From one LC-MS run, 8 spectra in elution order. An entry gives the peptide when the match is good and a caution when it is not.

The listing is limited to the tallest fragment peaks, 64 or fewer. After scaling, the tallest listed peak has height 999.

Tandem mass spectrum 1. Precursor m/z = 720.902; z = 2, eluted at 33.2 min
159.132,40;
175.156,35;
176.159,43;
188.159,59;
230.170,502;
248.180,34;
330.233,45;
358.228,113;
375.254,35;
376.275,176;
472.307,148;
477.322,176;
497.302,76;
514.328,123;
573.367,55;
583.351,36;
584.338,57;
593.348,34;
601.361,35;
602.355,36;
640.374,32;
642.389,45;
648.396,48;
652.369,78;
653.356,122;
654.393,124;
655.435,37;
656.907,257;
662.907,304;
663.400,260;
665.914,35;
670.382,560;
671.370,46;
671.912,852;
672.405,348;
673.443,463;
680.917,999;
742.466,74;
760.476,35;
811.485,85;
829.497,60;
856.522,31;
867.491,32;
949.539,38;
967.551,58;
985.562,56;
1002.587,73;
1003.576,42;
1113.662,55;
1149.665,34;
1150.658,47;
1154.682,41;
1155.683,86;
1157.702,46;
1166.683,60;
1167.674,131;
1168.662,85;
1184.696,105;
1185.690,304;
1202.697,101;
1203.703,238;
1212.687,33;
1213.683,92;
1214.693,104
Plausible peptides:
* (tmt)-QRSS(ph)PVTK(tmt) (98%)
Observed mass: 1439.789 Da
Peaks accounted for:
159.132,40 (unassigned);
175.156,35 (unassigned);
176.159,43 (unassigned);
188.159,59 (unassigned);
230.170,502 (cleaved tag);
248.180,34 (unassigned);
330.233,45 (a1);
358.228,113 (b1);
375.254,35 (unassigned);
376.275,176 (y1);
472.307,148 (unassigned);
477.322,176 (y2);
497.302,76 (b2-NH3);
514.328,123 (b2);
573.367,55 (a3);
583.351,36 (b3-H2O);
584.338,57 (b3-NH3);
593.348,34 (unassigned);
601.361,35 (b3);
602.355,36 (unassigned);
640.374,32 (unassigned);
642.389,45 (unassigned);
648.396,48 (unassigned);
652.369,78 (unassigned);
653.356,122 (unassigned);
654.393,124 (unassigned);
655.435,37 (y4-H2O);
656.907,257 (unassigned);
662.907,304 (unassigned);
663.400,260 (unassigned);
665.914,35 (unassigned);
670.382,560 (b4-H3PO4);
671.370,46 (unassigned);
671.912,852 (p-H3PO4(2+));
672.405,348 (unassigned);
673.443,463 (y4);
680.917,999 (unassigned);
742.466,74 (y5-H3PO4);
760.476,35 (unassigned);
811.485,85 (unassigned);
829.497,60 (y6-H3PO4);
856.522,31 (unassigned);
867.491,32 (unassigned);
949.539,38 (unassigned);
967.551,58 (b7-H3PO4);
985.562,56 (unassigned);
1002.587,73 (unassigned);
1003.576,42 (unassigned);
1113.662,55 (unassigned);
1149.665,34 (unassigned);
1150.658,47 (unassigned);
1154.682,41 (unassigned);
1155.683,86 (unassigned);
1157.702,46 (unassigned);
1166.683,60 (unassigned);
1167.674,131 (unassigned);
1168.662,85 (unassigned);
1184.696,105 (unassigned);
1185.690,304 (unassigned);
1202.697,101 (unassigned);
1203.703,238 (unassigned);
1212.687,33 (unassigned);
1213.683,92 (unassigned);
1214.693,104 (unassigned)

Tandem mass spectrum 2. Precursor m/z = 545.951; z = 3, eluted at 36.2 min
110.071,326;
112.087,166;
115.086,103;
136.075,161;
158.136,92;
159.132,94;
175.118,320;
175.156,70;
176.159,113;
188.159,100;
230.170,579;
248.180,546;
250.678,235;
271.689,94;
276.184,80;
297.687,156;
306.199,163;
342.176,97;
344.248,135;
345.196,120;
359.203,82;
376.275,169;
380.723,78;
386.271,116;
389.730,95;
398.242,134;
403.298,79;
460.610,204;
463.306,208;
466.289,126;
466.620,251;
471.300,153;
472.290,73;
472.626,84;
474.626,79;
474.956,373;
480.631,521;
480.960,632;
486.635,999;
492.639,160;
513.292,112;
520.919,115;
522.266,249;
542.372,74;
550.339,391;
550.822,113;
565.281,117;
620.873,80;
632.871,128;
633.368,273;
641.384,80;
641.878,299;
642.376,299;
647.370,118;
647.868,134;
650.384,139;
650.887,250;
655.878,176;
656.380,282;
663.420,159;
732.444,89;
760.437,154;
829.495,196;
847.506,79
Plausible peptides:
* (tmt)-RRS(ph)PS(ph)LSSK(tmt) (65%)
* (tmt)-RRS(ph)PSLS(ph)SK(tmt) (25%)
The peaks do not settle the modification site.
Observed mass: 1634.831 Da
Peaks accounted for (best match):
110.071,326 (unassigned);
112.087,166 (imm(R-NH3));
115.086,103 (unassigned);
136.075,161 (unassigned);
158.136,92 (unassigned);
159.132,94 (unassigned);
175.118,320 (unassigned);
175.156,70 (unassigned);
176.159,113 (unassigned);
188.159,100 (unassigned);
230.170,579 (cleaved tag);
248.180,546 (unassigned);
250.678,235 (unassigned);
271.689,94 (b2(2+));
276.184,80 (unassigned);
297.687,156 (unassigned);
306.199,163 (b3-H3PO4(2+));
342.176,97 (unassigned);
344.248,135 (unassigned);
345.196,120 (unassigned);
359.203,82 (unassigned);
376.275,169 (y1);
380.723,78 (unassigned);
386.271,116 (b1);
389.730,95 (unassigned);
398.242,134 (unassigned);
403.298,79 (unassigned);
460.610,204 (unassigned);
463.306,208 (y2);
466.289,126 (unassigned);
466.620,251 (unassigned);
471.300,153 (unassigned);
472.290,73 (unassigned);
472.626,84 (unassigned);
474.626,79 (unassigned);
474.956,373 (unassigned);
480.631,521 (unassigned);
480.960,632 (unassigned);
486.635,999 (unassigned);
492.639,160 (unassigned);
513.292,112 (p-H3PO4(3+));
520.919,115 (unassigned);
522.266,249 (unassigned);
542.372,74 (b2);
550.339,391 (y3);
550.822,113 (unassigned);
565.281,117 (unassigned);
620.873,80 (unassigned);
632.871,128 (unassigned);
633.368,273 (unassigned);
641.384,80 (unassigned);
641.878,299 (unassigned);
642.376,299 (unassigned);
647.370,118 (unassigned);
647.868,134 (unassigned);
650.384,139 (unassigned);
650.887,250 (unassigned);
655.878,176 (unassigned);
656.380,282 (unassigned);
663.420,159 (y4);
732.444,89 (y5-H3PO4);
760.437,154 (unassigned);
829.495,196 (y6-H3PO4);
847.506,79 (unassigned)

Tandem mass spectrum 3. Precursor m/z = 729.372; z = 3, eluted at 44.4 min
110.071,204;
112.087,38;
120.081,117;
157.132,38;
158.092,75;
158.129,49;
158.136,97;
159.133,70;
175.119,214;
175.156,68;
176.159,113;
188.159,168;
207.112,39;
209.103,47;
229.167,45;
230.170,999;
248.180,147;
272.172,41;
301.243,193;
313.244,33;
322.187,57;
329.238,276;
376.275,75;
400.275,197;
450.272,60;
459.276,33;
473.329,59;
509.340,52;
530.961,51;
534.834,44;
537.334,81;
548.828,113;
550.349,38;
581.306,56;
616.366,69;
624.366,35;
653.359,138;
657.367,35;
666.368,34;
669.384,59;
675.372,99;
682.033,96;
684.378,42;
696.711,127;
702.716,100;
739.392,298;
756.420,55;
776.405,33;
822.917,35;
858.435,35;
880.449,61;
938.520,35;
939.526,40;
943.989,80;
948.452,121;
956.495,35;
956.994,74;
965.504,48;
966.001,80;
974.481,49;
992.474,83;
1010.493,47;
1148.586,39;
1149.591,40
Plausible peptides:
* (tmt)-VAHSDK(tmt)PGSTS(ph)TASFR (60%)
* (tmt)-VAHSDK(tmt)PGST(ph)STASFR (25%)
* (tmt)-VAHSDK(tmt)PGS(ph)TSTASFR (10%)
The peaks do not settle the modification site.
Observed mass: 2185.094 Da
Peaks accounted for (best match):
110.071,204 (imm(H));
112.087,38 (imm(R-NH3));
120.081,117 (imm(F));
157.132,38 (unassigned);
158.092,75 (y1-NH3);
158.129,49 (unassigned);
158.136,97 (unassigned);
159.133,70 (unassigned);
175.119,214 (y1);
175.156,68 (unassigned);
176.159,113 (unassigned);
188.159,168 (unassigned);
207.112,39 (unassigned);
209.103,47 (unassigned);
229.167,45 (unassigned);
230.170,999 (cleaved tag);
248.180,147 (unassigned);
272.172,41 (unassigned);
301.243,193 (a1);
313.244,33 (unassigned);
322.187,57 (y2);
329.238,276 (b1);
376.275,75 (unassigned);
400.275,197 (b2);
450.272,60 (unassigned);
459.276,33 (unassigned);
473.329,59 (unassigned);
509.340,52 (a3);
530.961,51 (unassigned);
534.834,44 (unassigned);
537.334,81 (b3);
548.828,113 (b6(2+));
550.349,38 (unassigned);
581.306,56 (y5);
616.366,69 (unassigned);
624.366,35 (b4);
653.359,138 (unassigned);
657.367,35 (unassigned);
666.368,34 (unassigned);
669.384,59 (b9(2+));
675.372,99 (y11-H3PO4(2+));
682.033,96 (unassigned);
684.378,42 (unassigned);
696.711,127 (p-H3PO4(3+));
702.716,100 (unassigned);
739.392,298 (b5);
756.420,55 (unassigned);
776.405,33 (y13-H3PO4(2+));
822.917,35 (unassigned);
858.435,35 (unassigned);
880.449,61 (b13-H2O(2+));
938.520,35 (unassigned);
939.526,40 (unassigned);
943.989,80 (unassigned);
948.452,121 (unassigned);
956.495,35 (unassigned);
956.994,74 (unassigned);
965.504,48 (unassigned);
966.001,80 (unassigned);
974.481,49 (unassigned);
992.474,83 (y10-H3PO4);
1010.493,47 (unassigned);
1148.586,39 (unassigned);
1149.591,40 (unassigned)

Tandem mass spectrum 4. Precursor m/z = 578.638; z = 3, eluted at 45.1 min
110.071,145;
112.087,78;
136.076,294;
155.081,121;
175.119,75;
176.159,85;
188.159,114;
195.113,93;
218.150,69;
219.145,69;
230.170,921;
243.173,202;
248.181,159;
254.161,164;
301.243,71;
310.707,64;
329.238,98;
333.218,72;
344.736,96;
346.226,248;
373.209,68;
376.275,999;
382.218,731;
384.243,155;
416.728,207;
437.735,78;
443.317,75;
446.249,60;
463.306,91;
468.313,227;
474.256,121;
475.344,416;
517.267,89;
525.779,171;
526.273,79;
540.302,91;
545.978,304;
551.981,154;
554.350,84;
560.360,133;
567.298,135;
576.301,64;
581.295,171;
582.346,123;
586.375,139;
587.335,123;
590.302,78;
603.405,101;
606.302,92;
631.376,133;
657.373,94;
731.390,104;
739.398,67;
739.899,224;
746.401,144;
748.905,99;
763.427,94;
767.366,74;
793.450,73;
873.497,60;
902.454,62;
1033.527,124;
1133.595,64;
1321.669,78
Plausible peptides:
* (tmt)-VRYDS(ph)SNQVK(tmt) (95%)
Observed mass: 1732.892 Da
Peaks accounted for:
110.071,145 (unassigned);
112.087,78 (imm(R-NH3));
136.076,294 (imm(Y));
155.081,121 (unassigned);
175.119,75 (unassigned);
176.159,85 (unassigned);
188.159,114 (unassigned);
195.113,93 (unassigned);
218.150,69 (unassigned);
219.145,69 (unassigned);
230.170,921 (cleaved tag);
243.173,202 (b2(2+));
248.181,159 (unassigned);
254.161,164 (unassigned);
301.243,71 (a1);
310.707,64 (unassigned);
329.238,98 (b1);
333.218,72 (unassigned);
344.736,96 (unassigned);
346.226,248 (unassigned);
373.209,68 (b4-H2O(2+));
376.275,999 (y1);
382.218,731 (b4(2+));
384.243,155 (unassigned);
416.728,207 (b5-H3PO4(2+));
437.735,78 (unassigned);
443.317,75 (unassigned);
446.249,60 (unassigned);
463.306,91 (unassigned);
468.313,227 (b2-NH3);
474.256,121 (unassigned);
475.344,416 (y2);
517.267,89 (b7-H3PO4(2+));
525.779,171 (unassigned);
526.273,79 (unassigned);
540.302,91 (unassigned);
545.978,304 (p-H3PO4(3+));
551.981,154 (unassigned);
554.350,84 (unassigned);
560.360,133 (unassigned);
567.298,135 (unassigned);
576.301,64 (y8-H3PO4(2+));
581.295,171 (b8-H3PO4(2+));
582.346,123 (unassigned);
586.375,139 (y3-NH3);
587.335,123 (unassigned);
590.302,78 (unassigned);
603.405,101 (y3);
606.302,92 (unassigned);
631.376,133 (b3-NH3);
657.373,94 (unassigned);
731.390,104 (unassigned);
739.398,67 (unassigned);
739.899,224 (unassigned);
746.401,144 (b4-NH3);
748.905,99 (unassigned);
763.427,94 (b4);
767.366,74 (unassigned);
793.450,73 (unassigned);
873.497,60 (y6-H3PO4);
902.454,62 (unassigned);
1033.527,124 (b7-H3PO4);
1133.595,64 (unassigned);
1321.669,78 (unassigned)

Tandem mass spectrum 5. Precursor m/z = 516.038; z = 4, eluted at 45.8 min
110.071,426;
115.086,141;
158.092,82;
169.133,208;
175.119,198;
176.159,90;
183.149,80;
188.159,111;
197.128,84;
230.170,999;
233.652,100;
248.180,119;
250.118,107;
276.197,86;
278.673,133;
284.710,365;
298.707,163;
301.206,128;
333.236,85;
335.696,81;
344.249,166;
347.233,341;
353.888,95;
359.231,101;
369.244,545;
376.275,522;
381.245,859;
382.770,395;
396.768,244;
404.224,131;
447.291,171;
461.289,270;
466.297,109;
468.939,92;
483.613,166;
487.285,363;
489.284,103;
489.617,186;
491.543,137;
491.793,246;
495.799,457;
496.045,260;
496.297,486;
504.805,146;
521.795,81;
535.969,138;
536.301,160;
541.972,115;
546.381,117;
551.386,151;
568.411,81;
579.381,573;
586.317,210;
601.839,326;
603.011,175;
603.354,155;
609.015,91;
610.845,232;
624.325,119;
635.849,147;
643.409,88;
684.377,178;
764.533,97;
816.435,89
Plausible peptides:
* (tmt)-RPLPVES(ph)PDTQRK(tmt) (99%)
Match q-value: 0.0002
Observed mass: 2060.123 Da
Peaks accounted for:
110.071,426 (unassigned);
115.086,141 (unassigned);
158.092,82 (unassigned);
169.133,208 (unassigned);
175.119,198 (unassigned);
176.159,90 (unassigned);
183.149,80 (unassigned);
188.159,111 (unassigned);
197.128,84 (unassigned);
230.170,999 (cleaved tag);
233.652,100 (b2-NH3(2+));
248.180,119 (unassigned);
250.118,107 (unassigned);
276.197,86 (unassigned);
278.673,133 (unassigned);
284.710,365 (unassigned);
298.707,163 (b3(2+));
301.206,128 (unassigned);
333.236,85 (unassigned);
335.696,81 (unassigned);
344.249,166 (unassigned);
347.233,341 (b4(2+));
353.888,95 (unassigned);
359.231,101 (unassigned);
369.244,545 (unassigned);
376.275,522 (y1);
381.245,859 (y4(2+));
382.770,395 (unassigned);
396.768,244 (b5(2+));
404.224,131 (unassigned);
447.291,171 (unassigned);
461.289,270 (b6(2+));
466.297,109 (b2-NH3);
468.939,92 (unassigned);
483.613,166 (unassigned);
487.285,363 (y6(2+));
489.284,103 (unassigned);
489.617,186 (unassigned);
491.543,137 (p-H3PO4(4+));
491.793,246 (p-H3PO4(4+) 13C);
495.799,457 (b7-H3PO4(2+));
496.045,260 (unassigned);
496.297,486 (b7-H3PO4(2+) 13C);
504.805,146 (unassigned);
521.795,81 (y7-H3PO4(2+));
535.969,138 (unassigned);
536.301,160 (unassigned);
541.972,115 (unassigned);
546.381,117 (unassigned);
551.386,151 (unassigned);
568.411,81 (a3);
579.381,573 (b3-NH3);
586.317,210 (y8-H3PO4(2+));
601.839,326 (b9-H3PO4(2+));
603.011,175 (unassigned);
603.354,155 (unassigned);
609.015,91 (unassigned);
610.845,232 (unassigned);
624.325,119 (unassigned);
635.849,147 (y9-H3PO4(2+));
643.409,88 (y3-NH3);
684.377,178 (y10-H3PO4(2+));
764.533,97 (unassigned);
816.435,89 (unassigned)

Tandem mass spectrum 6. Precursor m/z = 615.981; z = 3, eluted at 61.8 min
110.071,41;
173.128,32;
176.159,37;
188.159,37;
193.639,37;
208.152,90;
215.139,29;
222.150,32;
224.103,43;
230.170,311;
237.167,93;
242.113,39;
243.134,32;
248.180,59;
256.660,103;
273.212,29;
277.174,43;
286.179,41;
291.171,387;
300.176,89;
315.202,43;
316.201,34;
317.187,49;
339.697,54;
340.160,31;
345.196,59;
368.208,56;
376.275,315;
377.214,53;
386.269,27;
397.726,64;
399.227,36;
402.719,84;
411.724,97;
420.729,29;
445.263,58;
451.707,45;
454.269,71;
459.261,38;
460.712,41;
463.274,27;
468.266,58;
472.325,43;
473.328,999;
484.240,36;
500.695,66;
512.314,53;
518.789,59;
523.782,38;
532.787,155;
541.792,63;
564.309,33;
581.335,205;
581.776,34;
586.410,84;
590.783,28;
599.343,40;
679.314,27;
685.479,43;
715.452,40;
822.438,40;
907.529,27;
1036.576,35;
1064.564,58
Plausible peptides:
* (tmt)-RGS(ph)SPGS(ph)LEIPK(tmt) (80%)
* (tmt)-RGSS(ph)PGS(ph)LEIPK(tmt) (15%)
The peaks do not settle the modification site.
Observed mass: 1844.921 Da
Peaks accounted for (best match):
110.071,41 (unassigned);
173.128,32 (unassigned);
176.159,37 (unassigned);
188.159,37 (unassigned);
193.639,37 (b1(2+));
208.152,90 (unassigned);
215.139,29 (int LE-CO);
222.150,32 (b2(2+));
224.103,43 (int SPG-H2O);
230.170,311 (cleaved tag);
237.167,93 (y2(2+));
242.113,39 (int SPG);
243.134,32 (int LE);
248.180,59 (unassigned);
256.660,103 (b3-H3PO4(2+));
273.212,29 (unassigned);
277.174,43 (unassigned);
286.179,41 (unassigned);
291.171,387 (unassigned);
300.176,89 (b4-H3PO4(2+));
315.202,43 (unassigned);
316.201,34 (unassigned);
317.187,49 (unassigned);
339.697,54 (unassigned);
340.160,31 (b4-H2O(2+));
345.196,59 (unassigned);
368.208,56 (unassigned);
376.275,315 (y1);
377.214,53 (b6-H3PO4(2+));
386.269,27 (b1);
397.726,64 (unassigned);
399.227,36 (unassigned);
402.719,84 (unassigned);
411.724,97 (unassigned);
420.729,29 (unassigned);
445.263,58 (unassigned);
451.707,45 (unassigned);
454.269,71 (unassigned);
459.261,38 (unassigned);
460.712,41 (b7-H3PO4(2+));
463.274,27 (unassigned);
468.266,58 (unassigned);
472.325,43 (unassigned);
473.328,999 (y2);
484.240,36 (unassigned);
500.695,66 (b7-H2O(2+));
512.314,53 (b3-H3PO4);
518.789,59 (unassigned);
523.782,38 (unassigned);
532.787,155 (unassigned);
541.792,63 (unassigned);
564.309,33 (unassigned);
581.335,205 (unassigned);
581.776,34 (b9-H3PO4(2+));
586.410,84 (y3);
590.783,28 (unassigned);
599.343,40 (b4-H3PO4);
679.314,27 (b4-H2O);
685.479,43 (unassigned);
715.452,40 (y4);
822.438,40 (unassigned);
907.529,27 (unassigned);
1036.576,35 (unassigned);
1064.564,58 (unassigned)

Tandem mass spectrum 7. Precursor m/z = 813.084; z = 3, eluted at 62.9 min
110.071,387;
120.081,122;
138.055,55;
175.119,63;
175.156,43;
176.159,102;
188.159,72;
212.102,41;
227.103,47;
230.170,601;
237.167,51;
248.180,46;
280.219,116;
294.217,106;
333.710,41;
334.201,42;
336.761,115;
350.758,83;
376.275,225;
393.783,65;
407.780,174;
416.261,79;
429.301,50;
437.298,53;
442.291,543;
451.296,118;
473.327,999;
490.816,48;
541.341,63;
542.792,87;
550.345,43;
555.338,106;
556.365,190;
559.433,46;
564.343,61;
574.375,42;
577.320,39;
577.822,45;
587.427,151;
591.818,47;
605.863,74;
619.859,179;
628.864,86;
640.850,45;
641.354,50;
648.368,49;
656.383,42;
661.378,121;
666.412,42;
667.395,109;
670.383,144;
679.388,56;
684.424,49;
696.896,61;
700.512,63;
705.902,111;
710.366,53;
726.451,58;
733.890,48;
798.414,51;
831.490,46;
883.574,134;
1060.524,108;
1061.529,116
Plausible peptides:
* (tmt)-K(tmt)LNS(ph)PEETAFQT(ph)PK(tmt) (98%)
Observed mass: 2436.230 Da
Peaks accounted for:
110.071,387 (unassigned);
120.081,122 (imm(F));
138.055,55 (unassigned);
175.119,63 (unassigned);
175.156,43 (unassigned);
176.159,102 (unassigned);
188.159,72 (unassigned);
212.102,41 (unassigned);
227.103,47 (int PE);
230.170,601 (cleaved tag);
237.167,51 (y2(2+));
248.180,46 (unassigned);
280.219,116 (unassigned);
294.217,106 (b1(2+));
333.710,41 (unassigned);
334.201,42 (unassigned);
336.761,115 (unassigned);
350.758,83 (b2(2+));
376.275,225 (y1);
393.783,65 (unassigned);
407.780,174 (b3(2+));
416.261,79 (unassigned);
429.301,50 (unassigned);
437.298,53 (unassigned);
442.291,543 (b4-H3PO4(2+));
451.296,118 (unassigned);
473.327,999 (y2);
490.816,48 (b5-H3PO4(2+));
541.341,63 (unassigned);
542.792,87 (unassigned);
550.345,43 (unassigned);
555.338,106 (b6-H3PO4(2+));
556.365,190 (y3-H3PO4);
559.433,46 (a1);
564.343,61 (unassigned);
574.375,42 (unassigned);
577.320,39 (unassigned);
577.822,45 (unassigned);
587.427,151 (b1);
591.818,47 (unassigned);
605.863,74 (unassigned);
619.859,179 (b7-H3PO4(2+));
628.864,86 (unassigned);
640.850,45 (unassigned);
641.354,50 (unassigned);
648.368,49 (unassigned);
656.383,42 (unassigned);
661.378,121 (unassigned);
666.412,42 (unassigned);
667.395,109 (unassigned);
670.383,144 (b8-H3PO4(2+));
679.388,56 (unassigned);
684.424,49 (y4-H3PO4);
696.896,61 (unassigned);
700.512,63 (b2);
705.902,111 (b9-H3PO4(2+));
710.366,53 (b8-H2O(2+));
726.451,58 (unassigned);
733.890,48 (unassigned);
798.414,51 (unassigned);
831.490,46 (y5-H3PO4);
883.574,134 (b4-H3PO4);
1060.524,108 (unassigned);
1061.529,116 (unassigned)

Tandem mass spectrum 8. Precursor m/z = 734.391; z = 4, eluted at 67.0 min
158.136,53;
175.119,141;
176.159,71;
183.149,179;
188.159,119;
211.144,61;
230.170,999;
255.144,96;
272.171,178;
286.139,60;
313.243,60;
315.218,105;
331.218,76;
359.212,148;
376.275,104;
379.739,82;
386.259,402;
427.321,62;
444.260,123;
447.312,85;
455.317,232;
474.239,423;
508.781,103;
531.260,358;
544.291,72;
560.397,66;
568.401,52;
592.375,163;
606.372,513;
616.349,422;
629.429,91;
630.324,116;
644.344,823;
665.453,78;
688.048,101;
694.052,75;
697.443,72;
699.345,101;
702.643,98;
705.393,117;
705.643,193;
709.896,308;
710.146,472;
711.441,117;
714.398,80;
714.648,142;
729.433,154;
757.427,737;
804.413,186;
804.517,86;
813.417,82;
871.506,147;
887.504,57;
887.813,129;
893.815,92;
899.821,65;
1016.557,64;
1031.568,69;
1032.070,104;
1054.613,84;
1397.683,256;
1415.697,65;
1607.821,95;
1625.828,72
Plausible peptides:
* (tmt)-EDGLLPK(tmt)PLSS(ph)GGEEEEK(tmt)PR (55%)
* (tmt)-EDGLLPK(tmt)PLS(ph)SGGEEEEK(tmt)PR (45%)
The peaks do not settle the modification site.
Observed mass: 2933.535 Da
Peaks accounted for (best match):
158.136,53 (unassigned);
175.119,141 (y1);
176.159,71 (unassigned);
183.149,179 (int LP-CO);
188.159,119 (unassigned);
211.144,61 (int LP);
230.170,999 (cleaved tag);
255.144,96 (y2-NH3);
272.171,178 (y2);
286.139,60 (int DGL);
313.243,60 (unassigned);
315.218,105 (y3(2+));
331.218,76 (a1);
359.212,148 (b1);
376.275,104 (unassigned);
379.739,82 (y4(2+));
386.259,402 (unassigned);
427.321,62 (int PK(tmt)-CO);
444.260,123 (y5(2+));
447.312,85 (unassigned);
455.317,232 (int PK(tmt));
474.239,423 (b2);
508.781,103 (y6(2+));
531.260,358 (b3);
544.291,72 (unassigned);
560.397,66 (unassigned);
568.401,52 (int LPK(tmt));
592.375,163 (unassigned);
606.372,513 (b7(2+));
616.349,422 (a4);
629.429,91 (y3);
630.324,116 (y9(2+));
644.344,823 (b4);
665.453,78 (int LPK(tmt)P);
688.048,101 (unassigned);
694.052,75 (unassigned);
697.443,72 (unassigned);
699.345,101 (unassigned);
702.643,98 (unassigned);
705.393,117 (unassigned);
705.643,193 (unassigned);
709.896,308 (p-H3PO4(4+));
710.146,472 (p-H3PO4(4+) 13C);
711.441,117 (b9(2+));
714.398,80 (unassigned);
714.648,142 (unassigned);
729.433,154 (a5);
757.427,737 (b5);
804.413,186 (unassigned);
804.517,86 (unassigned);
813.417,82 (y13-H3PO4(2+));
871.506,147 (unassigned);
887.504,57 (unassigned);
887.813,129 (unassigned);
893.815,92 (unassigned);
899.821,65 (unassigned);
1016.557,64 (y6);
1031.568,69 (unassigned);
1032.070,104 (unassigned);
1054.613,84 (unassigned);
1397.683,256 (unassigned);
1415.697,65 (y11-H3PO4);
1607.821,95 (unassigned);
1625.828,72 (y13-H3PO4)

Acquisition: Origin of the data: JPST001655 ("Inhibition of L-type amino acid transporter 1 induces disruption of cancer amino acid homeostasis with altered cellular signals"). Taxon: Homo sapiens. Conditions of this sample: material: biliary tract cancer cells; strain: KKU-213; time: 30 min; extract: Fe(III)-IMAC phosphopeptide enrichment. Cleaved with trypsin. Instrument | Q Exactive.